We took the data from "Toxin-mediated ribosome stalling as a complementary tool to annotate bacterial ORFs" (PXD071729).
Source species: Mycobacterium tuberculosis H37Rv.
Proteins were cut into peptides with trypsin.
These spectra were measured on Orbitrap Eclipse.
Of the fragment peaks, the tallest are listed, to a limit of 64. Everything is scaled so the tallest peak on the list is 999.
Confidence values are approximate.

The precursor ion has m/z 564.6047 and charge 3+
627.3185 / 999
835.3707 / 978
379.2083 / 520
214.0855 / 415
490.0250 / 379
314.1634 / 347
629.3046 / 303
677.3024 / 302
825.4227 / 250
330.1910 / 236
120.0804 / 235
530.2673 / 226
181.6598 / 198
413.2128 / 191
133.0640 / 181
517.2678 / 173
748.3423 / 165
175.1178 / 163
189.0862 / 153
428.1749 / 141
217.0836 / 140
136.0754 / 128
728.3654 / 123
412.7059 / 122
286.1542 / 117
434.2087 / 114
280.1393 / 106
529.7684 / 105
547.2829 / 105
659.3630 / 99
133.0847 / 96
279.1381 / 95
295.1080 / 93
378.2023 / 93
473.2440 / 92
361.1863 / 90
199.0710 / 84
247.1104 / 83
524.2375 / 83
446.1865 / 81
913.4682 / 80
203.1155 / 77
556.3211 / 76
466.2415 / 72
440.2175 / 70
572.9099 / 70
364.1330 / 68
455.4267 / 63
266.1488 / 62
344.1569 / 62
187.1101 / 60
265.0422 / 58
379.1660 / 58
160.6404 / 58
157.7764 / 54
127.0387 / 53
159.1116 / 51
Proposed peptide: SEQTIYGANTPGGSGPR, highly likely, 90%
Modified residues: none
Chemical formula: C70H110N22O27
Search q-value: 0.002
Protein's organism: Mycobacterium tuberculosis
Stretches of unproven order: S1-E2, Q3-T4, I5-N9, G13-P16
Ion assignments:
627.3185 / 999 <y7>
835.3707 / 978 <n/a>
379.2083 / 520 <n/a>
214.0855 / 415 <n/a>
490.0250 / 379 <n/a>
314.1634 / 347 <y7^2>
629.3046 / 303 <n/a>
677.3024 / 302 <n/a>
825.4227 / 250 <n/a>
330.1910 / 236 <n/a>
120.0804 / 235 <n/a>
530.2673 / 226 <y6>
181.6598 / 198 <n/a>
413.2128 / 191 <n/a>
133.0640 / 181 <n/a>
517.2678 / 173 <n/a>
748.3423 / 165 <n/a>
175.1178 / 163 <y1>
189.0862 / 153 <a2>
428.1749 / 141 <b4-H2O>
217.0836 / 140 <b2>
136.0754 / 128 <immonium Y>
728.3654 / 123 <y8>
412.7059 / 122 <y9-H2O^2>
286.1542 / 117 <n/a>
434.2087 / 114 <n/a>
280.1393 / 106 <n/a>
529.7684 / 105 <n/a>
547.2829 / 105 <n/a>
659.3630 / 99 <n/a>
133.0847 / 96 <n/a>
279.1381 / 95 <n/a>
295.1080 / 93 <n/a>
378.2023 / 93 <int. TIY>
473.2440 / 92 <y5>
361.1863 / 90 <n/a>
199.0710 / 84 <b2-H2O>
247.1104 / 83 <n/a>
524.2375 / 83 <n/a>
446.1865 / 81 <b4>
913.4682 / 80 <n/a>
203.1155 / 77 <n/a>
556.3211 / 76 <n/a>
466.2415 / 72 <n/a>
440.2175 / 70 <n/a>
572.9099 / 70 <n/a>
364.1330 / 68 <n/a>
455.4267 / 63 <n/a>
266.1488 / 62 <n/a>
344.1569 / 62 <int. GANT>
187.1101 / 60 <n/a>
265.0422 / 58 <n/a>
379.1660 / 58 <n/a>
160.6404 / 58 <n/a>
157.7764 / 54 <n/a>
127.0387 / 53 <n/a>
159.1116 / 51 <n/a>